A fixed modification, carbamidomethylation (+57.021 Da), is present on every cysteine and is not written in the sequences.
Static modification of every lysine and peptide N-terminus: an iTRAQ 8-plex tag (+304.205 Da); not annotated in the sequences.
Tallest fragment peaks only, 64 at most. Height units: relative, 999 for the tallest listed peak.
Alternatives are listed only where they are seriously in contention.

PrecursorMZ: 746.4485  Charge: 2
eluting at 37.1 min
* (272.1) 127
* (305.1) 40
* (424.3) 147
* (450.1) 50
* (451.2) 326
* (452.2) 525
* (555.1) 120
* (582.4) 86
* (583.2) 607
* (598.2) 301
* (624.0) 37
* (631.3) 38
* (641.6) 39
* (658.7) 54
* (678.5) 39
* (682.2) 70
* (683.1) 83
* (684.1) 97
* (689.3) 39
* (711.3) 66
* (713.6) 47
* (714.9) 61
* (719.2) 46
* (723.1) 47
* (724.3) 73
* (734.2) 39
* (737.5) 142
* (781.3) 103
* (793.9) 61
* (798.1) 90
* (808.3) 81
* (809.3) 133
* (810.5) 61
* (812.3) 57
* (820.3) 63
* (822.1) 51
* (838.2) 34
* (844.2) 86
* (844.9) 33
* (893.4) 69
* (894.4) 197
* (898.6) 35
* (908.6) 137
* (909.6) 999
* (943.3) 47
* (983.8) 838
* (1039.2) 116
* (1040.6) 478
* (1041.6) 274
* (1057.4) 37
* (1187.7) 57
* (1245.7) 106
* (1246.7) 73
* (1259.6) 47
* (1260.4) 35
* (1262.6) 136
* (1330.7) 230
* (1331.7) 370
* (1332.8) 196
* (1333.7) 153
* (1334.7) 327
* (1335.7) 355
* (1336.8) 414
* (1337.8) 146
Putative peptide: FMPTLFK - 99%
Molecular formula: C58[13C]14H114N14[15N]2O15S
Calculated mass: 1490.8781 Da
Share of listed intensity explained: 43%
Backbone bonds with an ion: 6 of 6
From protein: V-type proton ATPase subunit H (VMA13, P41807)
Protein's organism: Saccharomyces cerevisiae
Neutral mass: 1490.882 Da
Order not shown by the fragments: none
Peak identities:
424.3  a1+
451.2  y1+
452.2  b1+
555.1  a2+
583.2  b2+
598.2  y2+
711.3  y3+
737.5  p-H2O++
781.3  b4+
812.3  y4+
894.4  b5+
909.6  y5+
1040.6  y6+
1041.6  y6+ iso1

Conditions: This one is from Saccharomyces cerevisiae. The peptides come from proteins digested with trypsin. MS/MS fragmentation: CID. Low-resolution MS/MS; allow 0.5 m/z on fragment masses.